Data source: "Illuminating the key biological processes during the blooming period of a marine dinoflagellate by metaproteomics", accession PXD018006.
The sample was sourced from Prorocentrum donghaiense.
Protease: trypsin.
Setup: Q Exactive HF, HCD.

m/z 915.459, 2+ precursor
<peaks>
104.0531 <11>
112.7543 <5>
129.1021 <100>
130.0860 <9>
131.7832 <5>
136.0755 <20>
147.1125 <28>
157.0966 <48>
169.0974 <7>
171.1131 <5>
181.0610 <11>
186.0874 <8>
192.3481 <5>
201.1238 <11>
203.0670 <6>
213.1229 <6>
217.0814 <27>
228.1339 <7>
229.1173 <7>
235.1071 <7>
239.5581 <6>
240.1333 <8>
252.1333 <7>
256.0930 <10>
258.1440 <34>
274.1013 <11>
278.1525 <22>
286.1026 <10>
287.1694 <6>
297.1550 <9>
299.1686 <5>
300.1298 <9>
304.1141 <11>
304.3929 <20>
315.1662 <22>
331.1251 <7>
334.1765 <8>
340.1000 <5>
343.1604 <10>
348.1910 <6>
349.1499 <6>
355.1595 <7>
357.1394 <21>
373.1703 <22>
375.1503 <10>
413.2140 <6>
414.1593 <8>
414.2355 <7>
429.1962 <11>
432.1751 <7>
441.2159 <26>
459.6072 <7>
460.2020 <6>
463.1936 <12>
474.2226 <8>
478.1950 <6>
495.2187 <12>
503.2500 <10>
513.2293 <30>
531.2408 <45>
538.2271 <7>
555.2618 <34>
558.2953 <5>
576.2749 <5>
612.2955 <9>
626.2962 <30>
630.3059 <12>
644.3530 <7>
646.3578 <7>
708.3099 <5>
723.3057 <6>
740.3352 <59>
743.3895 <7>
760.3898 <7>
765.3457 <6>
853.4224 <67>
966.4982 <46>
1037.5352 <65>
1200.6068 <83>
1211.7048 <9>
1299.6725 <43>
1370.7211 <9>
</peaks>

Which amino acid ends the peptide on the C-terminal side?
K (lysine).

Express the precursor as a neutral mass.
1828.903 Da, obtained as 2 × (m/z − 1.00728).

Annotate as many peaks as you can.
y1 +K 147.1125
y2 +M 278.1525
y3 +Y 441.2159
y4 +N 555.2618
y5 +A 626.2962
y6 +N 740.3352
y7 +L 853.4224
y8 +I 966.4982
y9 +A 1037.5352
y10 +Y 1200.6068
y11 +V 1299.6725
y12 +A 1370.7211
b2 +GV 157.0966
b3 +T 258.1440
b4 +D 373.1703
b5 +S 460.2020
b6 +A 531.2408
b7 +V 630.3059
y1-NH3 130.0860
y4-NH3 538.2271
y6-NH3 723.3057
b3-H2O 240.1333
b4-H2O 355.1595
b6-H2O 513.2293
b7-H2O 612.2955
a2 129.1021
internal AV 171.1131
internal NA 186.0874
internal VT 201.1238
internal DS 203.0670
internal TD 217.0814
internal LN 228.1339
internal YA 235.1071
internal DSA-H2O 256.0930
internal DSA 274.1013
internal TDS-H2O 286.1026
internal LNA 299.1686
internal NAN 300.1298
internal TDS 304.1141
internal AVY 334.1765
internal YAI 348.1910
internal ANY 349.1499
internal TDSA 375.1503
internal LNAN 413.2140
internal NANY 463.1936
M immonium 104.0531
Y immonium 136.0755

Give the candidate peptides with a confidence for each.
GVTDSAVYAILNANYMK
Est. probability: 99%
Next best: none in contention